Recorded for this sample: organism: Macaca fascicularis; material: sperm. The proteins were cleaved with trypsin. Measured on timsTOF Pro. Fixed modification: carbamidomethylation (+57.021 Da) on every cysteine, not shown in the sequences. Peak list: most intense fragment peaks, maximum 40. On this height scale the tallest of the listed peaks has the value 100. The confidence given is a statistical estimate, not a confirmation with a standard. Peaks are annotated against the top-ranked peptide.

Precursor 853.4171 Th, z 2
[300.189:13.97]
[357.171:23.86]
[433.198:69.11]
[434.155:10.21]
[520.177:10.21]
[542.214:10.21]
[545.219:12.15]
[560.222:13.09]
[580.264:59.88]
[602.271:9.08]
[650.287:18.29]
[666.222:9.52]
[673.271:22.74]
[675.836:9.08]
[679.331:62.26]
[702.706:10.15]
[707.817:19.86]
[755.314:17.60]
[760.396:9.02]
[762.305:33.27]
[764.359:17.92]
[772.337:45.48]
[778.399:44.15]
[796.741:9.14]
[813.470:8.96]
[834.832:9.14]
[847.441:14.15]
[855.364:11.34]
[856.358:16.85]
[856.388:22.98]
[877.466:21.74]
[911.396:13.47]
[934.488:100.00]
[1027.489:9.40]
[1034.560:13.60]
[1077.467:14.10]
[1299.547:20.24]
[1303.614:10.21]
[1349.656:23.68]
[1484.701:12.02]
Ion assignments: 433.198 = y4, 580.264 = y5 +F, 679.331 = y6 +V, 778.399 = y7 +V, 877.466 = y8 +V, 934.488 = y9 +G, 1349.656 = y13, 357.171 = b3 +NLE, 673.271 = b6 +SDN, 772.337 = b7 +V, 1027.489 = b10 +GVV, 755.314 = b7-NH3, 911.396 = b9-NH3
Hits: {"NLESDNVGVVVFGNDK": "99%"}
Formula: C73H116N20O27
Calculated monoisotopic mass: 1704.8319 Da
Error: -7.2 ppm
Explained intensity: 58%
Bond coverage: 8 of 15
Measured neutral mass: 1704.820 Da
Stretches of unproven order: N1-E3, S4-N6, G13-K16